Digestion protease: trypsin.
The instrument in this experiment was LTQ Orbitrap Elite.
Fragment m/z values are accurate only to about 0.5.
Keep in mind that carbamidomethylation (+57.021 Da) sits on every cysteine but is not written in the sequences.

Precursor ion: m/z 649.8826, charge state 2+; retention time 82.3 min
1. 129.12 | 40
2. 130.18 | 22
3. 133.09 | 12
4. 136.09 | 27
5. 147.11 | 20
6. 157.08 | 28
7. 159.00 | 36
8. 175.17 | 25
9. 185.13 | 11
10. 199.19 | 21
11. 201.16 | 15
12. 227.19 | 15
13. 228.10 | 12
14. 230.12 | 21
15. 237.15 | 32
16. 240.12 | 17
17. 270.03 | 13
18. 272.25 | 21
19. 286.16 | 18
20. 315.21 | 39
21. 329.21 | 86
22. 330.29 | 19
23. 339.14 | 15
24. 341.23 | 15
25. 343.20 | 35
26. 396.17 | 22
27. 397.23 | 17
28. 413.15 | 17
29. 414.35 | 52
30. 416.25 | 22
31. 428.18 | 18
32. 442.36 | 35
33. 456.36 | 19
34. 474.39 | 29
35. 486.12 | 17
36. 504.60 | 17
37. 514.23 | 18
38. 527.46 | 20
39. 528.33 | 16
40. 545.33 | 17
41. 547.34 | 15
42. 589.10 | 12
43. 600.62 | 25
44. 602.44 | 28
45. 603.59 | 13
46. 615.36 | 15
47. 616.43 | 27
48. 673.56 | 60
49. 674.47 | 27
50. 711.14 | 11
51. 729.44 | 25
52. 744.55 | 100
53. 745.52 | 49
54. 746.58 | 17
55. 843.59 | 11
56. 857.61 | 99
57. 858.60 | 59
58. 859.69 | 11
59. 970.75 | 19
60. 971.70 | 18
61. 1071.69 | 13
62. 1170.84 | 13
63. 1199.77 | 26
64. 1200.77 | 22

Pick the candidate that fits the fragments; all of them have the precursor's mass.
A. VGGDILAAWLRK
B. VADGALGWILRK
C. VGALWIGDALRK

VGGDILAAWLRK, labeled A.

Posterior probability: 0.99
Explained peaks: 147.11 -> y_1; 416.25 -> y_3; 602.44 -> y_4; 673.56 -> y_5; 744.55 -> y_6; 857.61 -> y_7; 970.75 -> y_8; 486.12 -> y_8++; 1199.77 -> y_11; 600.62 -> y_11++; 157.08 -> b_2; 329.21 -> b_4; 442.36 -> b_5; 129.12 -> a_2; 414.35 -> a_5; 159.00 -> imm. W; 603.59 -> y_4 isotope; 674.47 -> y_5 isotope; 745.52 -> y_6 isotope; 858.60 -> y_7 isotope; 1200.77 -> y_11 isotope